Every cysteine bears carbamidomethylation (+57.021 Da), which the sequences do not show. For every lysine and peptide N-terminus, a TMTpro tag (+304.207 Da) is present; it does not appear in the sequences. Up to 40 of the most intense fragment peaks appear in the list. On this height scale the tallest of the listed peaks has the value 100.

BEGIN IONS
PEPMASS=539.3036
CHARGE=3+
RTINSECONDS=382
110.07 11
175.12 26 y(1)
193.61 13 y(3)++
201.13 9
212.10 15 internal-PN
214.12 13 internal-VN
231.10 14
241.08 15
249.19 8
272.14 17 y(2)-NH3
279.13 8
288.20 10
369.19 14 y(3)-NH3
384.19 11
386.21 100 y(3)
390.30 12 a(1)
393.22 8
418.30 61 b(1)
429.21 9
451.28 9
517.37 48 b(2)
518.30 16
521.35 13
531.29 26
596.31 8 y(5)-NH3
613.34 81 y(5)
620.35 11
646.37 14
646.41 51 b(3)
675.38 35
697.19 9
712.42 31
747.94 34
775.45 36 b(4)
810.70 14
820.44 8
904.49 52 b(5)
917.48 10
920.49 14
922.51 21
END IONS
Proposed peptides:
  LVEEEVNIPNR (99%)
Mods: only the fixed ones
Calculated mass: 1614.8902 Da
Precursor mass error: -0.7 ppm
From protein: Methionine adenosyltransferase 2 subunit beta (MAT2B, Q9NZL9)
Residues: 19-29
Precursor neutral mass: 1614.889 Da

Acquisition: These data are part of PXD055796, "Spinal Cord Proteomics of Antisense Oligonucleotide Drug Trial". organism=Homo sapiens. Sample details: run type: fraction series; material: spinal cord tissue; extract: high-pH reversed-phase peptide fraction; fraction: 49. Enzyme: trypsin. Instrument: Orbitrap Astral (fragmentation by HCD).